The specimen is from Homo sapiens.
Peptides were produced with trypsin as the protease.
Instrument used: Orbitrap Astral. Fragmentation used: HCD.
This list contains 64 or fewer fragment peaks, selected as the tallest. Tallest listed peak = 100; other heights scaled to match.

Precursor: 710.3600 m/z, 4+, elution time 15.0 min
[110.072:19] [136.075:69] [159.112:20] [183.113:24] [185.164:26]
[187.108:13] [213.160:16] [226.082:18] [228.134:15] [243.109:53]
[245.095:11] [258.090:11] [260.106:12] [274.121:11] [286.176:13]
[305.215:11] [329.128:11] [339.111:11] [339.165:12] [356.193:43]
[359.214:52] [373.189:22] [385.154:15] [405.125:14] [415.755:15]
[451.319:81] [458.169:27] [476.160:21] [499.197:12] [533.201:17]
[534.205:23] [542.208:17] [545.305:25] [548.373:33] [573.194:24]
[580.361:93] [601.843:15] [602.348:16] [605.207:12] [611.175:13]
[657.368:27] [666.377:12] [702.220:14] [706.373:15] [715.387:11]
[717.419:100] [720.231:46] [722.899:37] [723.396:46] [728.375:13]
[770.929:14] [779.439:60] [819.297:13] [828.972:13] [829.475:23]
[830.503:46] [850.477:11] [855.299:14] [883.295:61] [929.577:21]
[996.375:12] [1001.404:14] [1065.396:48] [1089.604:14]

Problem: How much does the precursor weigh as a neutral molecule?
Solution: It is 2837.411 Da, since (m/z − 1.00728) × 4 gives that value.

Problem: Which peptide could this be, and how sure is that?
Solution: M[+15.9949]PC[+57.0215]AEDYLSVVLNQLC[+57.0215]VLHEK[+304.2071] (fairly high)

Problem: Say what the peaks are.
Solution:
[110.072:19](immonium H) [136.075:69](immonium Y) [159.112:20](internal-SV-CO) [183.113:24](?) [185.164:26](internal-VL-CO)
[187.108:13](internal-SV) [213.160:16](internal-VL) [226.082:18](?) [228.134:15](internal-LN) [243.109:53](internal-NQ)
[245.095:11](b2+) [258.090:11](internal-PC[+57.0215]) [260.106:12](internal-C[+57.0215]V) [274.121:11](internal-LC[+57.0215]) [286.176:13](internal-SVV)
[305.215:11](intact tag) [329.128:11](internal-PC[+57.0215]A) [339.111:11](?) [339.165:12](?) [356.193:43](internal-LNQ)
[359.214:52](y3++) [373.189:22](internal-LC[+57.0215]V) [385.154:15](?) [405.125:14](b3+) [415.755:15](y4++)
[451.319:81](y1+) [458.169:27](internal-PC[+57.0215]AE) [476.160:21](b4+) [499.197:12](?) [533.201:17](?)
[534.205:23](?) [542.208:17](?) [545.305:25](y6++) [548.373:33](?) [573.194:24](internal-PC[+57.0215]AED)
[580.361:93](y2+) [601.843:15](y7++) [602.348:16](y7++ M+1) [605.207:12](b5+) [611.175:13](?)
[657.368:27](y8-NH3++) [666.377:12](?) [702.220:14](b6-H2O+) [706.373:15](?) [715.387:11](?)
[717.419:100](y3+) [720.231:46](b6+) [722.899:37](y9++) [723.396:46](y9++ M+1) [728.375:13](?)
[770.929:14](y10-NH3++) [779.439:60](y10++) [819.297:13](b7-CH4SO+) [828.972:13](y11++) [829.475:23](y11++ M+1)
[830.503:46](y4+) [850.477:11](?) [855.299:14](a7+) [883.295:61](b7+) [929.577:21](y5+)
[996.375:12](b8+) [1001.404:14](?) [1065.396:48](b9-H2O+) [1089.604:14](y6+)